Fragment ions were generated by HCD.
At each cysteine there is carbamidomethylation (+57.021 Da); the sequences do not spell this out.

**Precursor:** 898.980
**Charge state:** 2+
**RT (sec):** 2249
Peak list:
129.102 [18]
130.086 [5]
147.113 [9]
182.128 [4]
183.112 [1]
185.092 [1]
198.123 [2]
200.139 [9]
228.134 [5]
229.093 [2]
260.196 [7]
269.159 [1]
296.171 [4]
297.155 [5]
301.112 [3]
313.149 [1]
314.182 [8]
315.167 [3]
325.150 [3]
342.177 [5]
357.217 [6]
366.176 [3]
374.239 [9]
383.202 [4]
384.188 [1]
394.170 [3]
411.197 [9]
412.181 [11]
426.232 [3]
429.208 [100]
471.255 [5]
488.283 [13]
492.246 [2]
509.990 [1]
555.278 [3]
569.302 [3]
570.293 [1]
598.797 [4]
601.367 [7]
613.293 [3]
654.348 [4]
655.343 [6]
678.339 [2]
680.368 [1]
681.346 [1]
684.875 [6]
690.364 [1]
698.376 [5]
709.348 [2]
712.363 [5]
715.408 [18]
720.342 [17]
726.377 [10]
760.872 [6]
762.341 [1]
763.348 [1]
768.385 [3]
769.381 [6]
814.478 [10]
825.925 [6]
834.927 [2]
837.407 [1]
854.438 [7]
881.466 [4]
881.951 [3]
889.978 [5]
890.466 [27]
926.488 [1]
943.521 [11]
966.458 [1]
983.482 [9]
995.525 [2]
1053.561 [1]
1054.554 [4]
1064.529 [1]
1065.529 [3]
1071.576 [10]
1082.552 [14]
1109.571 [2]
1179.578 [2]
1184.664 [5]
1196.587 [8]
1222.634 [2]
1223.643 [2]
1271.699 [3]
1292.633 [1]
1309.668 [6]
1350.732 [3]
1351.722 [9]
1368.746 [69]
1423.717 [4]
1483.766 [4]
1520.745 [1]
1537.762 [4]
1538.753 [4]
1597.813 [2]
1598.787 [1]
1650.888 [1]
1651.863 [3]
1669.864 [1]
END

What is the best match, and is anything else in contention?
KANDPSLQEVNLNNIK, 99%

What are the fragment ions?
129.102: y1-H2O; 130.086: y1-NH3; 147.113: y1; 182.128: b2-H2O; 183.112: b2-NH3; 185.092: int(PS); 200.139: b2; 228.134: int(NL); 229.093: int(NN); 260.196: y2; 296.171: b3-H2O; 297.155: b3-NH3; 301.112: int(AND); 314.182: b3; 342.177: int(NLN); 357.217: y3-NH3; 374.239: y3; 411.197: b4-H2O; 412.181: b4-NH3; 426.232: int(PSLQ); 429.208: b4; 471.255: y4-NH3; 488.283: y4; 492.246: b9(2+); 555.278: int(PSLQE); 598.797: b11(2+); 601.367: y5; 613.293: b6; 654.348: int(PSLQEV); 655.343: b12(2+); 684.875: y12(2+); 698.376: y6-NH3; 709.348: b7-NH3; 712.363: b13(2+); 715.408: y6; 726.377: b7; 760.872: b14-NH3(2+); 769.381: b14(2+); 814.478: y7; 825.925: b15(2+); 834.927: y15(2+); 837.407: b8-NH3; 854.438: b8; 889.978: p-H2O(2+); 890.466: p-NH3(2+); 926.488: y8-NH3; 943.521: y8; 966.458: b9-NH3; 983.482: b9; 1053.561: y9-H2O; 1054.554: y9-NH3; 1064.529: b10-H2O; 1065.529: b10-NH3; 1071.576: y9; 1082.552: b10; 1184.664: y10; 1196.587: b11; 1271.699: y11; 1292.633: b12-NH3; 1309.668: b12; 1350.732: y12-H2O; 1351.722: y12-NH3; 1368.746: y12; 1423.717: b13; 1483.766: y13; 1520.745: b14-NH3; 1537.762: b14; 1538.753: b14 isotope; 1597.813: y14

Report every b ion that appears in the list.
b2, b3, b4, b6, b7, b8, b9, b10, b11, b12, b13, b14 and b15.

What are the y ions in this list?
y1, y2, y3, y4, y5, y6, y7, y8, y9, y10, y11, y12, y13, y14 and y15.

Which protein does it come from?
Tropomodulin-2 (TMOD2, Q9NZR1), residues 193 to 208.